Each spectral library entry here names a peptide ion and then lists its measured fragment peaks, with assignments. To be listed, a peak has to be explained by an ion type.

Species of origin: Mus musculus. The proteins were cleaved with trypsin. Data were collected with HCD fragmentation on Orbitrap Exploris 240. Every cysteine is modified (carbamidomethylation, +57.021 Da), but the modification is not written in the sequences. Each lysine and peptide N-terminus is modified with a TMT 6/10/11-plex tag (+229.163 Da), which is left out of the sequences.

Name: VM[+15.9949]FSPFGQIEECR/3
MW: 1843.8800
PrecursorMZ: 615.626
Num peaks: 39
112.0853 7 immonium R-NH3
120.0791 81 immonium F
133.0411 8 immonium C(cam)
158.0900 15 y1-NH3
175.1163 28 y1
186.0845 20 internal GQ
217.1302 50 internal PF-CO
230.1665 21 cleaved tag
245.1248 12 internal PF
301.2386 16 a1
302.1454 8 internal PFG
318.1183 22 y2-NH3
329.2333 55 b1
335.1445 49 y2
412.2693 25 b2-CH4SO
430.2017 11 internal PFGQ
464.1849 33 y3
476.2667 100 b2
559.3353 26 b3-CH4SO
575.2154 10 y4-H2O
593.2252 94 y4
595.3379 27 a3
623.3329 58 b3
646.3664 45 b4-CH4SO
682.3685 24 a4
692.3523 37 b4-H2O
706.3063 64 y5
710.3625 90 b4
817.3368 13 y6-NH3
834.3624 14 y6
874.3561 13 y7-NH3
890.4827 7 b6-CH4SO
891.3835 81 y7
947.5083 8 b7-CH4SO
1011.5013 8 b7
1021.4257 7 y8-NH3
1038.4492 32 y8
1118.4746 6 y9-NH3
1135.5006 38 y9
Certainty: 99%

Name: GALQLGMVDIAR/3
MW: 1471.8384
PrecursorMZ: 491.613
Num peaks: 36
158.0900 7 y1-NH3
161.0719 10 internal GM-CO
175.1163 28 y1
189.0662 9 internal GM
201.1203 6 internal DI-CO
215.0992 4 internal VD
229.1148 5 internal DI
229.1257 12 y2-NH3
230.1663 8 cleaved tag
246.1522 7 y2
287.1876 9 b1
302.1476 3 internal LGM
330.2289 12 a2
342.2082 4 y3-NH3
346.1374 6 internal MVD
358.2232 68 b2
359.2350 41 y3
403.1577 6 internal GMVD
443.3111 17 a3
457.2344 3 y4-NH3
471.3055 82 b3
474.2593 39 y4
556.2993 3 y5-NH3
571.3672 18 a4
573.3264 34 y5
582.3358 3 b4-NH3
599.3620 100 b4
684.4499 4 a5
704.3632 19 y6
712.4443 9 b5
752.4358 7 b6-NH3
761.3837 59 y7
769.4639 25 b6
874.4653 17 y8
900.5070 3 b7
985.4922 2 y9-NH3
Certainty: 99%

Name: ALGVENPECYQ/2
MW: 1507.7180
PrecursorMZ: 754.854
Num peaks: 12
133.0412 18 immonium C(cam)
136.0738 85 immonium Y
147.0745 58 y1
230.1665 100 cleaved tag
301.2026 18 b1
310.1348 24 y2
414.2859 15 b2
471.3055 31 b3
542.3782 19 a4
570.3737 44 b4
699.4101 32 b5
813.4532 34 b6
Certainty: 99%